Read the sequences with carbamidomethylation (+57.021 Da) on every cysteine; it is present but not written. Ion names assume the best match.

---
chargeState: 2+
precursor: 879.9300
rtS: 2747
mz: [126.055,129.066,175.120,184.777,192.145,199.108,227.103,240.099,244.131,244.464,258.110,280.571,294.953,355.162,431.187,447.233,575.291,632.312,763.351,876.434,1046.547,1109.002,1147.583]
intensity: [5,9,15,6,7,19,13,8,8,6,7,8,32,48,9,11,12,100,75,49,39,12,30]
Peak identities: 175.120 [y1]; 447.233 [y5]; 575.291 [y7]; 632.312 [y8]; 763.351 [y9]; 876.434 [y10]; 1046.547 [y12]; 1147.583 [y13]; 258.110 [b2]; 355.162 [b3]; 240.099 [b2-18]; 129.066 [internal GA]; 199.108 [internal PE-28]; 227.103 [internal PE]
Possible identities:
* EQPEQTGLLMGGASGGAR, probability 0.99
PTMs: none; Chemical formula: C71H119N23O27S; Calculated mass: 1757.8366 Da; Error: +5.0 ppm; Cleavages seen: 10 of 17; Source protein: Basal cell adhesion molecule (BCAM, P50895); Measured neutral mass: 1757.845 Da; Order not shown by the fragments: E1-Q2, E4-Q5, G7-L8, G12-A13, S14-A17

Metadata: The origin of the sample is Homo sapiens. The data were collected using HCD fragmentation.